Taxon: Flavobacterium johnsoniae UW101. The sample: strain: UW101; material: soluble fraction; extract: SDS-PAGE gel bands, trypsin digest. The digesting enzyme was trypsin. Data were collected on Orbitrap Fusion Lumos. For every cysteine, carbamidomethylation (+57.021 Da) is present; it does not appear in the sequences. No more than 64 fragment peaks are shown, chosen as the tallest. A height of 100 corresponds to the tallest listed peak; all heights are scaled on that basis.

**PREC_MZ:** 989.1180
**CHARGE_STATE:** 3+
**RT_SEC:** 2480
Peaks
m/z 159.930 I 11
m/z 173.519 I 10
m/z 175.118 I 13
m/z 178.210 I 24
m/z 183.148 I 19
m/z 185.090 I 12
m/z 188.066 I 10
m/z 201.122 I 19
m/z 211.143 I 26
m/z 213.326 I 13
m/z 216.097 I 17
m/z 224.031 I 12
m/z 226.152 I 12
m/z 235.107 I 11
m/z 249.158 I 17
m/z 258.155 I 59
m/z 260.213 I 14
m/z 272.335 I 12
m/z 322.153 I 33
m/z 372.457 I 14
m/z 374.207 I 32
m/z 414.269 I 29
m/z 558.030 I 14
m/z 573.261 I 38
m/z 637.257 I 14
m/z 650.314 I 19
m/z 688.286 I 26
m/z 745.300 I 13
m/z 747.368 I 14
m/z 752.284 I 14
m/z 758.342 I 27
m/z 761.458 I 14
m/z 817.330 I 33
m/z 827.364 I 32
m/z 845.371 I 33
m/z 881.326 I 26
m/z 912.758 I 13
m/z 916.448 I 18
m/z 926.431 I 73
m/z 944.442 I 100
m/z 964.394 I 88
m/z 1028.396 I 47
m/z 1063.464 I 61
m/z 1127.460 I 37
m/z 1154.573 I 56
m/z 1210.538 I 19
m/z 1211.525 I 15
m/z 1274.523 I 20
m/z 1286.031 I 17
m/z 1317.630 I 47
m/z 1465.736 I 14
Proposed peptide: SQYLEHSVPLYLSSSFVFEDAEDM(ox)R
P(correct): 99%
Modified residues: oxidation on M24
Precursor mass error: -5.6 ppm
Matched intensity: 76%
Backbone bonds with an ion: 14 of 24
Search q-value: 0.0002
Measured neutral mass: 2964.332 Da
Order not fixed by the main ion series: S1-Q2, Y3-H6, P9-L10, L12-S15, A21-D23
Peaks accounted for: b8 = 944.442 | y8-CH4SO = 964.394 | b8-H2O = 926.431 | y9-CH4SO = 1063.464 | y2-CH4SO = 258.155 | b10 = 1154.573 | b11 = 1317.630 | y8 = 1028.396 | y5-CH4SO = 573.261 | y9 = 1127.460 | b7 = 845.371 | y7-CH4SO = 817.330 | y2 = 322.153 | b7-H2O = 827.364 | internal-PLY = 374.207 | b6 = 758.342 | y6-CH4SO = 688.286 | internal-PL = 211.143 | y7 = 881.326 | y10 = 1274.523 | b11-H2O++ = 650.314 | internal-LS = 201.122 | internal-PL-CO = 183.148 | a8 = 916.448 | b2 = 216.097 | y5 = 637.257 | y6 = 752.284 | y1 = 175.118 | internal-SF = 235.107